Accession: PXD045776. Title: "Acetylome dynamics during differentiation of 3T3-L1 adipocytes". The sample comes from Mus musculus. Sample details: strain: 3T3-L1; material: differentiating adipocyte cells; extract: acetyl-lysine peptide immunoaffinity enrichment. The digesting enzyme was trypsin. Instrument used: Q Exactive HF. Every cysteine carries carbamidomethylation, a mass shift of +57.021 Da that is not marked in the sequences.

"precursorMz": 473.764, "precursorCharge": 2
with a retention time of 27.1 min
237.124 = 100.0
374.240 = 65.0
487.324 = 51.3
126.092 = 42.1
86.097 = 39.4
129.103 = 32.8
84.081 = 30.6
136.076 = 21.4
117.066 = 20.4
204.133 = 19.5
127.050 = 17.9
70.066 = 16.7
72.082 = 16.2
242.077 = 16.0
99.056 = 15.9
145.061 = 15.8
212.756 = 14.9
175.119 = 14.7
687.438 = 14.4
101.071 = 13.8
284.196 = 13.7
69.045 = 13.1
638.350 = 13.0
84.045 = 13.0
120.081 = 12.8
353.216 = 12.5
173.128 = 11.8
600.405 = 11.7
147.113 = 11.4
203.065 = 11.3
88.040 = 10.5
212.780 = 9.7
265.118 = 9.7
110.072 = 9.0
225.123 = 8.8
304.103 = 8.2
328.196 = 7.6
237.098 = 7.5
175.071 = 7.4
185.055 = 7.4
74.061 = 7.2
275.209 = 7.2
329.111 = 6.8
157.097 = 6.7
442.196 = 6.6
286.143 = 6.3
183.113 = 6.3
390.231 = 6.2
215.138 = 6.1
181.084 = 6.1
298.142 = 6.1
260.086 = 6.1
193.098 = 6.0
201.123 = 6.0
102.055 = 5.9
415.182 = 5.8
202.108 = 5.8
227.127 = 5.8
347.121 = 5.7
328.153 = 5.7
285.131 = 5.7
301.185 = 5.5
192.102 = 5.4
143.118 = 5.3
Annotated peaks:
imm K-NH3: 84.081
imm L/I: 86.097
imm D: 88.040
a2: 117.066
imm K(ac)-NH3: 126.092
b2-H2O: 127.050
y1-H2O: 129.103
imm K(ac): 143.118
b2: 145.061
y1: 147.113
y2: 204.133
b3-H2O: 242.077
b3: 260.086
b4-H2O: 329.111
b4: 347.121
y3: 374.240
b5-H2O: 442.196
y4: 487.324
y5: 600.405
y6: 687.438
Assignment: GSDSLIK(ac)GK
How sure: 0.99
Other candidates: none in contention
Modified residues: acetylation on K7
Formula: C40H71N11O15
Matched intensity: 46%
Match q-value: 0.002
Taxon: Mus musculus